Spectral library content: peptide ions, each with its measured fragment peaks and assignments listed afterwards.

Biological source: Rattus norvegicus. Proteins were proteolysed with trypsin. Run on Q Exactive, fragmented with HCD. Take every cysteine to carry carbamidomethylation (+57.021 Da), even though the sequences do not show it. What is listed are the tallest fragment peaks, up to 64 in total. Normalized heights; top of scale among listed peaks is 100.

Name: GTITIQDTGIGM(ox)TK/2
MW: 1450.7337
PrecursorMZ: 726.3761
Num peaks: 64
147.113 7 y1
158.092 21
159.075 11 b2
165.100 11
169.132 7
175.119 70
181.576 8
181.596 16
185.165 30
187.144 36
197.129 18
207.111 7
213.158 10
215.139 29
242.148 8
244.163 7 a3
248.158 12 y2
254.150 41 b3-H2O
258.143 10
272.157 12 b3
275.170 8
276.134 32
305.162 18
322.187 100
337.187 20
351.206 8
355.197 66 b4-H2O
373.209 41 b4
388.215 11 y4-CH4SO
405.178 32
416.188 16
434.199 12 y4-H2O
440.283 7
450.269 17
452.217 39 y4
453.211 7
458.289 7
468.282 20 b5-H2O
565.291 10 y5
613.344 9
622.311 15 y6
659.356 11
691.301 7
692.299 12
708.339 11
709.319 40
723.368 25 y7
774.399 18 y8-CH4SO
838.395 38 y8
839.384 13
885.439 19
902.457 17 y9-CH4SO
903.443 9
948.431 10 y9-H2O
949.431 31 y9-NH3
950.419 14
966.455 60 y9
984.412 7
1015.526 15
1079.540 30 y10
1116.585 19 y11-CH4SO
1117.561 8
1180.593 26 y11
1181.555 15
Match probability: 99%

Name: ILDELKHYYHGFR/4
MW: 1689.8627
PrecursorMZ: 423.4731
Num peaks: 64
147.112 18
157.134 9
158.092 9 y1-NH3
166.062 9
173.129 11
175.119 59 y1
177.103 6
181.061 14
183.113 26
191.119 6
195.149 15
199.071 8
199.181 62 a2
201.124 35 int. LD-CO
215.140 11
217.081 44 int. DE-CO
227.066 7 int. DE-H2O
227.174 9 b2
229.118 46 int. LD
231.124 45
242.187 17 int. LK
245.077 56 int. DE
251.152 7
258.637 30 y4^2
273.134 19 int. HY-CO
286.151 7
288.204 19
299.139 10
300.789 7
301.130 36 int. HY
304.162 17
322.186 9 y2
336.815 6
340.169 7 y5^2
358.161 26 int. LDE
359.241 9
379.208 100 y3
405.215 11
421.705 11 y6^2
448.762 7
488.905 22 y11^3
490.227 58 y7^2
492.295 12
504.713 13
516.268 82 y4
526.602 11 y12^3
554.277 19 y8^2
605.301 30
610.820 13 y9^2
621.295 10
623.309 6
633.289 6
666.341 12 y10-H2O^2
675.343 16 y10^2
679.330 70 y5
718.391 14
732.854 30 y11^2
733.354 34 y11^2+i
783.435 8
786.382 9
842.394 87 y6
949.449 9
979.451 73 y7
1107.548 8 y8
Match probability: 99%

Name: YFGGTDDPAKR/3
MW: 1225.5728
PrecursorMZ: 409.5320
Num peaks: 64
141.102 13
147.113 44
155.081 7
155.118 18
167.081 8
170.093 9
175.119 57 y1
183.077 8
183.113 27
191.118 11
195.076 8
197.103 9
200.104 21
200.140 100
205.097 8
208.072 12
211.108 12
212.103 7
216.100 10 int. GGT
218.150 19
219.113 11
225.098 66
226.118 8
228.134 24
229.001 9
241.083 10
242.151 9
248.160 14
249.160 23
262.140 16
264.110 9
267.144 14
271.141 11
272.172 11
282.120 23
283.144 49 a2
299.146 18
300.808 9
311.143 7 b2
313.120 9
323.146 7
346.184 38
351.140 9
374.250 11 y3
379.204 12
382.184 14
400.266 13
430.223 8 y8^2
445.252 40
458.728 11 y9^2
459.293 31
471.303 96 y4
533.275 18
543.274 10
558.363 12
586.341 11 y5
590.296 81
678.355 11
701.355 14 y6
713.363 16
749.394 21
783.346 7
859.430 9 y8
917.448 8
Match probability: 99%

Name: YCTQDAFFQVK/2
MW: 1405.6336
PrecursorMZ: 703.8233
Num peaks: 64
147.113 34 y1
159.077 8
159.092 30
169.134 8
170.060 14
171.077 9
171.113 11
173.129 11
175.119 27
181.097 100
183.149 8
185.166 12
187.087 11
191.082 62
197.129 11
201.124 16
207.112 18
215.140 10
233.093 15
234.093 7
242.151 13
246.181 19 y2
258.144 7
262.086 8
262.142 7
272.175 7
276.135 13
296.107 14 a2
307.075 15
322.155 46
324.101 38 b2
334.139 26 int. DAF
350.149 54
356.230 9 y3-H2O
374.240 13 y3
416.178 7 int. TQDA
423.205 7 int. FFQ
464.237 7
521.309 29 y4
603.324 8
609.258 7
662.332 9
668.380 19 y5
685.345 9
699.378 35
700.381 61
739.411 22 y6
813.420 15
814.416 34
817.415 7
854.443 35 y7
924.454 9
925.454 12
937.450 7
941.482 10
942.482 37
943.482 40
965.482 10 y8-NH3
966.469 8
982.494 21 y8
1054.558 11
1055.569 46
1056.567 68
1083.548 68 y9
Match probability: 99%